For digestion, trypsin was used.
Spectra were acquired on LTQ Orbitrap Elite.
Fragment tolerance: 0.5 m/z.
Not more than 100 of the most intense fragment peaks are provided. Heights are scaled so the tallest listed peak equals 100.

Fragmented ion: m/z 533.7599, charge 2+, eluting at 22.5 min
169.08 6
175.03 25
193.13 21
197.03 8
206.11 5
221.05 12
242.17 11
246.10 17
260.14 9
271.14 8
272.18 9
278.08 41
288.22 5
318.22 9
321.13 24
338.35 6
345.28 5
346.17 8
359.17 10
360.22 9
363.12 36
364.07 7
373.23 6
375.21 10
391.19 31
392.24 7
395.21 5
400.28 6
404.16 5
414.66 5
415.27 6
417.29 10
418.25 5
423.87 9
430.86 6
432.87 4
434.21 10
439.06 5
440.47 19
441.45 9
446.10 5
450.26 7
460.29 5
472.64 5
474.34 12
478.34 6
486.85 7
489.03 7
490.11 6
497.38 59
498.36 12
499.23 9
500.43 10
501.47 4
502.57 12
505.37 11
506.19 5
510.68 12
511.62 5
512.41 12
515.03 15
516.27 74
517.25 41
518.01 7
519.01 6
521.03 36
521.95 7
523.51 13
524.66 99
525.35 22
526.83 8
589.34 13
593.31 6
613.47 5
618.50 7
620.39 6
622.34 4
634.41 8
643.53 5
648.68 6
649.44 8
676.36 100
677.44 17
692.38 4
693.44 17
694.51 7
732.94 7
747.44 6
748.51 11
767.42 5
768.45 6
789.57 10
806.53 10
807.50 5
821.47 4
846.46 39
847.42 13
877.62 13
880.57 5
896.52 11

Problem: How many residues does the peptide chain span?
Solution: 10 residues long.

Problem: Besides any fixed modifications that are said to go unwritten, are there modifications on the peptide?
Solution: No, none.

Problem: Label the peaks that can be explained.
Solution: y1 +R (175.03); y2 +A (246.10); y3 +E (375.21); y4 +V (474.34); y5 +D (589.34); y6 +S (676.36); y8 +GL (846.46); y8^2 (423.87); y9^2 +Y (505.37); b2 +GY (221.05); b3 +G (278.08); b4 +L (391.19); b5 +S (478.34); b6 +D (593.31); b7 +V (692.38); b8 +E (821.47); b3-H2O (260.14); b4-H2O (373.23); b5-H2O (460.29); a2 (193.13); a5 (450.26); precursor-H2O^2 (524.66); b4+i (392.24); y6+i (677.44); y8+i (847.42)

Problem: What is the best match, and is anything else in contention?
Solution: GYGLSDVEAR, probability 0.99

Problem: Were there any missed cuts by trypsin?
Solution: It has none.